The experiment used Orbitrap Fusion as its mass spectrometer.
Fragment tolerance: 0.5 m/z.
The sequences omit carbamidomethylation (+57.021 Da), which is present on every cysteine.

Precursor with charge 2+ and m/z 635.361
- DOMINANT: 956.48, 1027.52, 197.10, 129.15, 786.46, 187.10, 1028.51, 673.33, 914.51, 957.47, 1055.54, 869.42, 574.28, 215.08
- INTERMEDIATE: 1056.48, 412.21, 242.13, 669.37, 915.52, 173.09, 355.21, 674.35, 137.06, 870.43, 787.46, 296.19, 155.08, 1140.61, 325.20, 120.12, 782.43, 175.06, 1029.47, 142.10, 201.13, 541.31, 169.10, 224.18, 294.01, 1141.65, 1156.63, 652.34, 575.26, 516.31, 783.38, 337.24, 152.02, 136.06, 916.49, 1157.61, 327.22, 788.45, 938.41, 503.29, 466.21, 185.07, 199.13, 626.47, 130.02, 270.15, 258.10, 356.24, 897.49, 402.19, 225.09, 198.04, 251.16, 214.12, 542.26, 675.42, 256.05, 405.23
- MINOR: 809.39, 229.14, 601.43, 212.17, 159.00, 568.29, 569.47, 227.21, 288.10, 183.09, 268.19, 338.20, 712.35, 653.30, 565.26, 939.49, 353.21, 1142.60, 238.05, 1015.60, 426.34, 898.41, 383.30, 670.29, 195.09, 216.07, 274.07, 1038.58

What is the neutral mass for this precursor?
With 1.00728 as the proton mass, (m/z − 1.00728) × 2 = 1268.707 Da.

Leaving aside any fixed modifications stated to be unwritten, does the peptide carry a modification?
Yes. Modification entry: a heavy SILAC label on K12.

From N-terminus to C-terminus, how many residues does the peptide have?
A total of 12 residues.

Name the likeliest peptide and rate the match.
LTVSSLQESGLK[+8.0142] 0.99

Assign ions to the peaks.
- y(1), 155.08
- y(2), 268.19
- y(3), 325.20
- y(4), 412.21
- y(5), 541.31
- y(6), 669.37
- y(7), 782.43
- y(8), 869.42
- y(9), 956.48
- y(10), 1055.54
- y(11), 1156.63
- b(2), 215.08
- b(6), 601.43
- y(1)-H2O, 137.06
- y(2)-NH3, 251.16
- y(6)-NH3, 652.34
- y(8)-H2O++, 426.34
- y(10)-NH3, 1038.58
- b(2)-H2O, 197.10
- b(3)-H2O, 296.19
- b(7)-NH3, 712.35
- a(2), 187.10
- precursor-H2O++, 626.47
- y(6)-NH3 M+1, 653.30
- y(6) M+1, 670.29
- y(7) M+1, 783.38
- y(8) M+1, 870.43
- y(9) M+1, 957.47
- y(10) M+1, 1056.48
- y(11) M+1, 1157.61